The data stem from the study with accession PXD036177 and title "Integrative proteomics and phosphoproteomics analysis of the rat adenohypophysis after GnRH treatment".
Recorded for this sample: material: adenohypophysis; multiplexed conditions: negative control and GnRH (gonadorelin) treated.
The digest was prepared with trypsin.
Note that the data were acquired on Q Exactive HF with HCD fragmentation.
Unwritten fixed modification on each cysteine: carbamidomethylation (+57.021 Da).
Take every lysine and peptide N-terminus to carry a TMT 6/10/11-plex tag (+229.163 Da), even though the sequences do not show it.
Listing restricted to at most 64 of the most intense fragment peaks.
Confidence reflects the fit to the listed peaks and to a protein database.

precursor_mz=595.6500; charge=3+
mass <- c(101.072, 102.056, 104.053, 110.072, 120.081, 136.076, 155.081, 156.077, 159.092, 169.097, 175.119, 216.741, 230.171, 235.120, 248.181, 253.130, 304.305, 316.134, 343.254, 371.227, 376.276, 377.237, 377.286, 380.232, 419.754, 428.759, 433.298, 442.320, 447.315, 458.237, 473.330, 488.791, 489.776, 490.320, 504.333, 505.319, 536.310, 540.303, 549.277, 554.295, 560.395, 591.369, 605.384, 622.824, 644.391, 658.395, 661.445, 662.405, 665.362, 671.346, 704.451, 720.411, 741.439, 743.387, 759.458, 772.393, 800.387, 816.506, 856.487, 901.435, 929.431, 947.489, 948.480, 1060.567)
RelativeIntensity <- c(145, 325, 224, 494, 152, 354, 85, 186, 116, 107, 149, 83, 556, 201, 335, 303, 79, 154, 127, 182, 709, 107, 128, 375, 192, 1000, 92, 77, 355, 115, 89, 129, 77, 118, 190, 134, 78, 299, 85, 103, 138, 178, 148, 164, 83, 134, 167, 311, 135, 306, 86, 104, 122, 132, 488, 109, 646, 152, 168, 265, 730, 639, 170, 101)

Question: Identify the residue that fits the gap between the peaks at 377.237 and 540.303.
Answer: Taking the difference yields 163.066, in agreement with tyrosine (Y), residue mass 163.063.

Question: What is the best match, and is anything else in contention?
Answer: FYMEEPPGTQK
Estimated confidence: high, 99%

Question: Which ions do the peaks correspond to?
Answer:
- 101.072: imm. Q
- 102.056: imm. E
- 104.053: imm. M
- 120.081: imm. F
- 136.076: imm. Y
- 155.081: int PG
- 230.171: intact tag
- 371.227: y_5-18^2+
- 376.276: y_1
- 377.237: b_1
- 380.232: y_5^2+
- 419.754: y_6-18^2+
- 428.759: y_6^2+
- 504.333: y_2
- 540.303: b_2
- 605.384: y_3
- 644.391: y_4-18
- 662.405: y_4
- 671.346: b_3
- 759.458: y_5
- 772.393: a_4
- 800.387: b_4
- 901.435: a_5
- 929.431: b_5

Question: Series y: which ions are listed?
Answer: y1, y2, y3, y4, y5 and y6.

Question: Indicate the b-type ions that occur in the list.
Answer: b1, b2, b3, b4 and b5.

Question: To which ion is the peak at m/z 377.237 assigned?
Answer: That's b_1 at m/z 377.237, in other words the first residue (F), charge 1+.

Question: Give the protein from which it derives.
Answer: 5'-3' exoribonuclease 1 (Xrn1, D4ABN8), residues 737 to 747.